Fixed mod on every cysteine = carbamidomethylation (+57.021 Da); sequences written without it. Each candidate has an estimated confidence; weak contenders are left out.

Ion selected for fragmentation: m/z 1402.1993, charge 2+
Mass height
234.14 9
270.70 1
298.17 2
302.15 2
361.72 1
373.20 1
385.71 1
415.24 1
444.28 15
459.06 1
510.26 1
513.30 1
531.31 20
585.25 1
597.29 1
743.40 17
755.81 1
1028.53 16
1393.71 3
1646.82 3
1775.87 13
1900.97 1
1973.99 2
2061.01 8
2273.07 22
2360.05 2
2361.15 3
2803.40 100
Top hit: VAMLMLEDTRIELMEPTSPDSPISK [probable]
Modifications: none | Precursor error: -0.5 ppm | Share of listed intensity explained: 94% | Bonds covered: 10 of 24 | Source protein: Methylmalonyl-CoA epimerase (NVIE_028610, A0A060HPR9) | Location: 41-65 | Species: Nitrososphaera viennensis | Order taken from the database: V1-M3, M5-D8, T9-M14, P16-T17, P19-D20, P22-I23, S24-K25
Assigned peaks:
y2 234.14
int SPI 298.17
b3 302.15
b4 415.24
y4 444.28
int PDSPI 510.26
y5-H2O 513.30
y5 531.31
int PTSPDS 585.25
int PDSPIS 597.29
y7 743.40
y10 1028.53
b14 1646.82
b15 1775.87
y17 1900.97
b17 1973.99
b18 2061.01
b20 2273.07
precursor 2803.40

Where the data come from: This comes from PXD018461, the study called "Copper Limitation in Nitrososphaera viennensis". The sample originates from Nitrososphaera viennensis EN76. Conditions of this sample: strain: EN76; material: cells; treatment: copper limitation (TETA chelator); time: 13 days; extract: TRIzol protein extract. Cleavage enzyme: trypsin. Measured on Q Exactive Plus. The peak lists were processed by MaxQuant, which moves fragments of known charge to their 1+ m/z.